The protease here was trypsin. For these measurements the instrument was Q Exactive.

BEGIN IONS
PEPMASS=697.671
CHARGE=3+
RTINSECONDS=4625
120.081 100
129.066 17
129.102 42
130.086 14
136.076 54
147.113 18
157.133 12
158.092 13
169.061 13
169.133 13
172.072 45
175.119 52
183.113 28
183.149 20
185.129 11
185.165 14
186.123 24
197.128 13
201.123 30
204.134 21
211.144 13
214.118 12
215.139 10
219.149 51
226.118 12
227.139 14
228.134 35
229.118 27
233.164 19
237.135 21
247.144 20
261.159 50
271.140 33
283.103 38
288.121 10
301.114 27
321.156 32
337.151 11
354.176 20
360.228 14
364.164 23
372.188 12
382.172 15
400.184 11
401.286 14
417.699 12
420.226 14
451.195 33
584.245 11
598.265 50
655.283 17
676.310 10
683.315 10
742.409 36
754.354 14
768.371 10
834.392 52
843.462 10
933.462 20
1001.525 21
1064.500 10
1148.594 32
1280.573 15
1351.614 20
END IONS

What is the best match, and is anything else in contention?
GAVEGNVLADTMVHVFSC(cam)GK, confident, 99%

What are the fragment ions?
mz,ion
120.081,immonium F
129.066,b2
129.102,y1-H2O
130.086,y1-NH3
147.113,y1
186.123,y2-H2O
204.134,y2
228.134,b3
271.140,internal-GNV
283.103,internal-EGN-H2O
301.114,internal-EGN
364.164,y3
400.184,internal-VEGN
417.699,y7^2
451.195,y4
598.265,y5
676.310,y12^2
834.392,y7
933.462,y8
1064.500,y9
1280.573,y11
1351.614,y12

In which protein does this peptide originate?
Cell shape determination protein CcmA (TDE_1888, Q73LH5), residues 74 to 93.

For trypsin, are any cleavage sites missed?
Zero.